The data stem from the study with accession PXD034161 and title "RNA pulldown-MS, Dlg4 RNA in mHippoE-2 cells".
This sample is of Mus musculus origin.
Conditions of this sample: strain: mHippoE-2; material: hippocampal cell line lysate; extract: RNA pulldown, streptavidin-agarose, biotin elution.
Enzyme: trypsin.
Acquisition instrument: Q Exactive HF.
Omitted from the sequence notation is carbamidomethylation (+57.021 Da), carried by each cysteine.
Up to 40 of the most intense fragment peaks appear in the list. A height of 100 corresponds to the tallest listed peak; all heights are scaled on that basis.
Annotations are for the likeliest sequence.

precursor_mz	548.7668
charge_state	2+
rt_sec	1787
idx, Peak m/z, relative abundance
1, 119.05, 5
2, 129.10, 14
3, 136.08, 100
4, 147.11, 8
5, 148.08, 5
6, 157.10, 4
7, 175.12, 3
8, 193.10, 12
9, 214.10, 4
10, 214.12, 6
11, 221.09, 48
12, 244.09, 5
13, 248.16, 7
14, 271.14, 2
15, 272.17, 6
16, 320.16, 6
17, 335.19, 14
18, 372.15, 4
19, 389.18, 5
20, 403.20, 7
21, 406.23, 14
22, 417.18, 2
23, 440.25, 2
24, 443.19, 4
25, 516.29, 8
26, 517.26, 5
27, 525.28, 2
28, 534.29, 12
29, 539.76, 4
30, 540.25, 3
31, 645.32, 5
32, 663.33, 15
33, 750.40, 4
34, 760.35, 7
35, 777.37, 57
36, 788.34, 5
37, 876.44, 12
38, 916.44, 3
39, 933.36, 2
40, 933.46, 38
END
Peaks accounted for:
m/z 129.10: y1-H2O+
m/z 136.08: immonium Y
m/z 147.11: y1+
m/z 157.10: internal GV
m/z 193.10: a2+
m/z 214.12: internal VN
m/z 221.09: b2+
m/z 244.09: internal NE
m/z 248.16: y2+
m/z 271.14: internal GVN
m/z 320.16: b3+
m/z 335.19: y3+
m/z 372.15: internal NEQ
m/z 406.23: y4+
m/z 417.18: b4-NH3+
m/z 443.19: internal NEQA
m/z 517.26: y5-NH3+
m/z 534.29: y5+
m/z 539.76: parent-H2O++
m/z 540.25: parent-NH3++
m/z 645.32: y6-H2O+
m/z 663.33: y6+
m/z 760.35: y7-NH3+
m/z 777.37: y7+
m/z 876.44: y8+
m/z 916.44: y9-NH3+
m/z 933.46: y9+
Leading candidate: YGVNEQASTK
Certainty: 0.99
PTMs: none
Theoretical neutral mass: 1095.5197 Da
Precursor mass error: -0.6 ppm
Share of listed intensity explained: 87%
Backbone bonds with an ion: 9 of 9
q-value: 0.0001
Protein's organism: Mus musculus
Precursor neutral mass: 1095.519 Da